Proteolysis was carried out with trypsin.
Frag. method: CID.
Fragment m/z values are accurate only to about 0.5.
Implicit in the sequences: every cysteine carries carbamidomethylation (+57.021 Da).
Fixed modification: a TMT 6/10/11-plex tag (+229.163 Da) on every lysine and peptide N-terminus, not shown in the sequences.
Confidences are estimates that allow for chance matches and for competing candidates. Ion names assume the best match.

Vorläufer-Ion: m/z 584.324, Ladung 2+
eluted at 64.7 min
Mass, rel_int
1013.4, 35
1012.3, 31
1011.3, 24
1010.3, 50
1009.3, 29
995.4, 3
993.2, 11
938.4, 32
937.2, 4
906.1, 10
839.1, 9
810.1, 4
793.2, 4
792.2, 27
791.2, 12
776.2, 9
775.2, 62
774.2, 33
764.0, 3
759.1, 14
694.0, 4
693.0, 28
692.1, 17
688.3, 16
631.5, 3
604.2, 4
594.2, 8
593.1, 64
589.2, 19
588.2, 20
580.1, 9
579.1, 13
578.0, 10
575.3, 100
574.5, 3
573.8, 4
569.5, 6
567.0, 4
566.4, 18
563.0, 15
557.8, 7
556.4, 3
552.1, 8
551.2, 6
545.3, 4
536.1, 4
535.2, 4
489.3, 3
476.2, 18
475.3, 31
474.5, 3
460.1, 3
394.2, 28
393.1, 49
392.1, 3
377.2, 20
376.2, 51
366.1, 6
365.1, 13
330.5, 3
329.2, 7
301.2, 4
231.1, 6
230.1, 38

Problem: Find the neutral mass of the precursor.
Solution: 1166.633 Da, obtained as 2 × (m/z − 1.00728).

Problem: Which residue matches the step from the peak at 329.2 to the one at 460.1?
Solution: Spacing 130.9 -> methionine (M), residue mass 131.0.

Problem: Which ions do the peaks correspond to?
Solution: a1+ = 301.2 | b1+ = 329.2 | y3-NH3+ = 392.1 | b2+ = 460.1 | y5+ = 593.1 | y5+ iso1 = 594.2 | b4+ = 688.3 | y7+ = 839.1 | b7+ = 993.2

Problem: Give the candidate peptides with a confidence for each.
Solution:
1. VMDLAFSR, secure

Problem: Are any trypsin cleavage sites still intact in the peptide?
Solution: No site was missed.

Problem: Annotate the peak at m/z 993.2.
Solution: mz=993.2; ion=b7+; description=the first 7 residues (VMDLAFS), charge 1+

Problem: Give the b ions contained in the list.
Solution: b1, b2, b4 and b7.